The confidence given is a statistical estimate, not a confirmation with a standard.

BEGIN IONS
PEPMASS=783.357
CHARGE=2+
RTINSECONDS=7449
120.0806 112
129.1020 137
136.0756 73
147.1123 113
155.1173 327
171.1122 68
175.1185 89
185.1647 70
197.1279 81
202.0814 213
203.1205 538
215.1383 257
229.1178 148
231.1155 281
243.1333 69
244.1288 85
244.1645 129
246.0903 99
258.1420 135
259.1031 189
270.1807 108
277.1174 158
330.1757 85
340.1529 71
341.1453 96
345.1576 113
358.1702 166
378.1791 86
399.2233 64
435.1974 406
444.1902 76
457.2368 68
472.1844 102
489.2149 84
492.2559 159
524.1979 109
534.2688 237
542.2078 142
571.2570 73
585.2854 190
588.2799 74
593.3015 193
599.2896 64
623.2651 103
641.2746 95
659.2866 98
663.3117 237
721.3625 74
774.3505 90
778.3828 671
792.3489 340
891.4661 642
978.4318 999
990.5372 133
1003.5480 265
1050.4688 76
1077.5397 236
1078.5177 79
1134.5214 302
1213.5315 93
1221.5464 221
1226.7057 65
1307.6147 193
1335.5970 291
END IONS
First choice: VMNSGVWEEVGC[+57.0215]AK
Match confidence: 99%
Not ruled out: none found
Modifications: carbamidomethylation on C12
Backbone bonds with an ion: 11 of 13
Measured neutral mass: 1564.699 Da
Ion assignments:
- y1, 147.11
- y3, 378.18
- y4, 435.20
- y5, 534.27
- y6, 663.31
- y7, 792.35
- y8, 978.43
- y10, 1134.52
- y11, 1221.55
- y12, 1335.60
- b2, 231.12
- b3, 345.16
- b5, 489.21
- b6, 588.28
- b7, 774.35
- y1-H2O, 129.10
- b5-NH3, 472.18
- b6-NH3, 571.26
- a2, 203.12
- int. NS, 202.08
- int. EV, 229.12
- int. SGV, 244.13
- int. MN, 246.09
- int. NSG, 259.10
- int. NSGV, 358.17

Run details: Species of origin: Homo sapiens. Sample conditions: strain: K562; treatment: none (nuclear proteome); extract: nuclear extract, FASP digest; method: label-free, SAX fractionation; fraction: SAX pH 8. Peptides were fragmented with HCD.